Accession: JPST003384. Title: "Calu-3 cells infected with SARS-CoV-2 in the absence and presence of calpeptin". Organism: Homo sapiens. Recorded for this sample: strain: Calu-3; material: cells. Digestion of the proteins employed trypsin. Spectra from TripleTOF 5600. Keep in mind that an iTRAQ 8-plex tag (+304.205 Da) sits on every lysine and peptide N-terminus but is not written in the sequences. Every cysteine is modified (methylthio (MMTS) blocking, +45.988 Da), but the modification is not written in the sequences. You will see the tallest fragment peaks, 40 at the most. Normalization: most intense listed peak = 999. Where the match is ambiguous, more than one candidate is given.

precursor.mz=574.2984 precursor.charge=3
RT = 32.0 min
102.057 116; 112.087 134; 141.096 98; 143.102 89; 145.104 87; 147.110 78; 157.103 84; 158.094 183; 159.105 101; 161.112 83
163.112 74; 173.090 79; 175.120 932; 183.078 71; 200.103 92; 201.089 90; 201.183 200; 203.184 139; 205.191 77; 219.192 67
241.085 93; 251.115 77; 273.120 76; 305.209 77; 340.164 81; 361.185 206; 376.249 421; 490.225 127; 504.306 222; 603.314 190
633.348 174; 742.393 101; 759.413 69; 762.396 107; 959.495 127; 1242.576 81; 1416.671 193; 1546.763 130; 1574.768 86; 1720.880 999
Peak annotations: 175.12 is y1 +R, 361.19 is y3 +AD, 490.23 is y4 +E, 603.31 is y5 +L, 759.41 is y6 +R, 959.50 is y8 +AE, 376.25 is b1 +A, 504.31 is b2 +Q, 633.35 is b3 +E, 762.40 is b4 +E, 1546.76 is b11, 158.09 is y1-NH3, 273.12 is y2-NH3, 742.39 is y6-NH3, 1720.88 is prec, 183.08 is internal EA-H2O, 201.09 is internal EA, 102.06 is immonium E, 112.09 is immonium R-NH3
Match: AQEEAERLEADR (99%)
PTMs: only the fixed ones
Formula: C63[13C]7H117N22[15N]O27
Theoretical neutral mass: 1719.8694 Da
Backbone bonds with an ion: 9 of 11
Source protein: Ezrin (EZR, P15311)
Taxon: Homo sapiens
Precursor neutral mass: 1719.873 Da